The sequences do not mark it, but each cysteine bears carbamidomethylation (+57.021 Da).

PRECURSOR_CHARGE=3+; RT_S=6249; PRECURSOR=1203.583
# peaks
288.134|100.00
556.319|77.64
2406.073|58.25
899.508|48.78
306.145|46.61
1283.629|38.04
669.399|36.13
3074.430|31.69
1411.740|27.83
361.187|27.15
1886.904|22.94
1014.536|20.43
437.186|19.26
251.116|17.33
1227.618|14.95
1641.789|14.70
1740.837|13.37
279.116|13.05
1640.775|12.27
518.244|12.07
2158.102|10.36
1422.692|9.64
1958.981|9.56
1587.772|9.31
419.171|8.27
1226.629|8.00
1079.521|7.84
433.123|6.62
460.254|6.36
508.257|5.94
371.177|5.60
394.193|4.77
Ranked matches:
- GTFMVDDSDLQEISLAFVNDKGPDDMVLPNGLR: 0.90
Mods: none
Calculated monoisotopic mass: 3607.7174 Da
Share of listed intensity explained: 71%
Backbone bonds with an ion: 11 of 32
Species: Sordaria macrospora
Precursor neutral mass: 3607.727 Da
Interpreted peaks: 556.319 [y5]; 669.399 [y6 +L]; 899.508 [y8 +MV]; 1014.536 [y9 +D]; 1226.629 [y11 +PD]; 1283.629 [y12 +G]; 1411.740 [y13 +K]; 1640.775 [y15 +ND]; 2158.102 [y20]; 306.145 [b3 +GTF]; 437.186 [b4 +M]; 288.134 [b3-H2O]; 419.171 [b4-H2O]; 518.244 [b5-H2O]; 279.116 [internal FM]; 361.187 [internal FVN]; 433.123 [internal DDSD]; 1641.789 [y15 isotope]

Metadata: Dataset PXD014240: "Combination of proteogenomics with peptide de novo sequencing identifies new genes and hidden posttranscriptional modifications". The material is from Sordaria macrospora. Protein cleavage by trypsin.